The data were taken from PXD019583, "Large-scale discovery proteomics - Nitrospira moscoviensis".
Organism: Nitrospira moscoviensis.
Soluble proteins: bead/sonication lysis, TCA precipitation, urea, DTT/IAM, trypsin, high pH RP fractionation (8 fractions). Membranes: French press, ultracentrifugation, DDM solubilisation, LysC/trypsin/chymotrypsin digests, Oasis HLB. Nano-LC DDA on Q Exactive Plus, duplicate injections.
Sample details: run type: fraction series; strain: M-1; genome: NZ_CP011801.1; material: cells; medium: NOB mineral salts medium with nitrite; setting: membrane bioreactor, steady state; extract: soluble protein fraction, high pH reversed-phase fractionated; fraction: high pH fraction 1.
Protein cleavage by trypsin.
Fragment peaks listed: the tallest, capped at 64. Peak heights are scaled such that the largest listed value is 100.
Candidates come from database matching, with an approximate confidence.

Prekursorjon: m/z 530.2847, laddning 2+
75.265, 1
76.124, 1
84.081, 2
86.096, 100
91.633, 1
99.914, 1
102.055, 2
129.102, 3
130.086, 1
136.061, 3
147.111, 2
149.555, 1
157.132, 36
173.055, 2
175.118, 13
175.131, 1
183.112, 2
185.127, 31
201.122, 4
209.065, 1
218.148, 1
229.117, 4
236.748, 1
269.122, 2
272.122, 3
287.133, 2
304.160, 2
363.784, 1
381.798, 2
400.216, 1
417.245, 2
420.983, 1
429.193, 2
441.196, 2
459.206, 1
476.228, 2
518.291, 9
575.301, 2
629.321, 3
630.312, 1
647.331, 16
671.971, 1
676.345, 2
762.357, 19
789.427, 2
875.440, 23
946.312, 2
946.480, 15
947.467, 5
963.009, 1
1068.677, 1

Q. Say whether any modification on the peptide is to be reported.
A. The answer is no.

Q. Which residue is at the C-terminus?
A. R, arginine.

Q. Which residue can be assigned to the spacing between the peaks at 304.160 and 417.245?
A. The observed gap, 113.085, agrees with the residue mass of leucine or isoleucine (L/I), 113.084.

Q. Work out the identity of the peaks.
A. y1 +R 175.12 | y2 +E 304.16 | y3 +I 417.25 | y4 +T 518.29 | y5 +E 647.33 | y6 +D 762.36 | y7 +L 875.44 | y8 +A 946.48 | b2 +IA 185.13 | y2-NH3 287.13 | y3-NH3 400.22 | y5-H2O 629.32 | a2 157.13 | internal LD-CO 201.12 | internal LD 229.12 | internal ALDE 429.19 | internal LDET 459.21 | imm L/I 86.10 | imm E 102.06

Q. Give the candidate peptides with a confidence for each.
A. {"IALDETIER": "99%"}

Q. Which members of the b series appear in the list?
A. b2.

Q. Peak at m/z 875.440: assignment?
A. m/z 875.440 represents y7, namely the last 7 residues (LDETIER), charge 1+.

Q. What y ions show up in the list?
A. y1, y2, y3, y4, y5, y6, y7 and y8.

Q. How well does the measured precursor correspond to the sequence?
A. The calculated m/z is 530.2877, so the error is -5.6 ppm.